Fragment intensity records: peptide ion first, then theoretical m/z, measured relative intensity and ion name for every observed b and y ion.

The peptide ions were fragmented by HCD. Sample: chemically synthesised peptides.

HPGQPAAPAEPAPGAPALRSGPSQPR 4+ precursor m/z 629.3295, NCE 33
175.119: 12 y(1), 235.119: 61 b(2), 259.130: 15 b(5)^2+,
272.172: 11 y(2), 292.140: 11 b(3), 294.648: 37 b(6)^2+,
330.167: 39 b(7)^2+, 378.693: 48 b(8)^2+, 389.219: 11 y(11)^3+,
412.898: 4 y(12)^3+, 414.212: 18 b(9)^2+, 420.199: 70 b(4),
464.257: 421 y(14)^3+, 478.733: 30 b(10)^2+, 487.936: 11 y(15)^3+,
499.281: 5 y(9)^2+, 517.252: 4 b(5), 520.286: 28 y(16)^3+,
527.259: 18 b(11)^2+, 534.799: 8 y(10)^2+, 562.778: 7 b(12)^2+,
583.325: 174 y(11)^2+, 588.289: 48 b(6), 611.304: 4 b(13)^2+,
618.844: 40 y(12)^2+, 619.331: 41 y(19)^3+, 643.010: 4 y(20)^3+,
647.355: 194 y(13)^2+, 659.326: 292 b(7), 675.333: 3 b(15)^2+,
695.881: 999 y(14)^2+, 728.369: 12 y(7), 731.400: 119 y(15)^2+,
756.379: 5 b(8), 779.926: 696 y(16)^2+, 827.416: 75 b(9),
844.447: 40 y(17)^2+, 879.966: 30 y(18)^2+, 928.492: 36 y(19)^2+,
956.458: 164 b(10), 964.011: 5 y(20)^2+, 1124.548: 22 b(12)

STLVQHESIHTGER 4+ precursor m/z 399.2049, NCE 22
175.119: 8 y(1), 189.087: 119 b(2), 231.619: 6 y(4)^2+,
300.148: 38 y(5)^2+, 304.162: 6 y(2), 355.841: 6 y(9)^3+,
361.183: 24 y(3), 398.527: 55 y(10)^3+, 400.206: 25 y(7)^2+,
431.550: 299 y(11)^3+, 462.231: 73 y(4), 464.728: 32 y(8)^2+,
469.244: 999 y(12)^3+, 502.927: 182 y(13)^3+, 533.257: 163 y(9)^2+,
597.286: 97 y(10)^2+, 599.290: 29 y(5), 646.821: 71 y(11)^2+,
799.406: 10 y(7), 928.448: 7 y(8)

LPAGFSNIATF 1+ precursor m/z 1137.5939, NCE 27
166.086: 4 y(1), 211.144: 62 b(2), 267.134: 17 y(2),
282.181: 26 b(3), 338.171: 12 y(3), 339.203: 52 b(4),
486.271: 247 b(5), 565.298: 17 y(5), 573.303: 159 b(6),
687.346: 999 b(7), 799.398: 17 y(7), 800.430: 978 b(8),
856.420: 62 y(8), 871.467: 563 b(9), 927.457: 56 y(9),
972.515: 232 b(10), 1024.510: 239 y(10)

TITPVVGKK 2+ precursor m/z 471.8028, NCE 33
147.113: 83 y(1), 215.139: 639 b(2), 275.208: 51 y(2),
314.213: 213 y(6)^2+, 316.187: 108 b(3), 332.229: 250 y(3),
364.737: 104 y(7)^2+, 431.298: 301 y(4), 530.366: 137 y(5),
627.419: 790 y(6), 728.466: 999 y(7), 841.551: 25 y(8)

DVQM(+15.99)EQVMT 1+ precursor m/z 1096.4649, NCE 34
215.103: 255 b(2), 251.106: 46 y(2), 343.161: 999 b(3),
490.197: 811 b(4), 619.239: 581 b(5), 747.298: 277 b(6),
846.366: 177 b(7)

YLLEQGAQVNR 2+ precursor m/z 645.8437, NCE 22
175.119: 82 y(1), 277.155: 999 b(2), 289.162: 243 y(2),
386.707: 97 y(7)^2+, 388.230: 184 y(3), 390.239: 333 b(3),
451.228: 48 y(8)^2+, 507.770: 744 y(9)^2+, 516.289: 221 y(4),
519.281: 304 b(4), 564.312: 131 y(10)^2+, 587.326: 166 y(5),
644.347: 902 y(6), 647.340: 256 b(5), 704.361: 51 b(6),
772.406: 678 y(7), 775.398: 68 b(7), 901.449: 623 y(8),
903.457: 58 b(8), 1002.525: 77 b(9), 1014.533: 633 y(9),
1116.568: 30 b(10), 1127.617: 21 y(10)

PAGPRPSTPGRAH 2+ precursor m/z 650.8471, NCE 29
156.077: 220 y(1), 169.097: 63 b(2), 227.114: 222 y(2),
479.272: 360 b(5), 537.289: 163 y(5), 537.794: 999 b(11)^2+,
538.291: 398 y(10)^2+, 573.312: 570 b(12)^2+, 764.405: 136 b(8),
822.422: 557 y(8)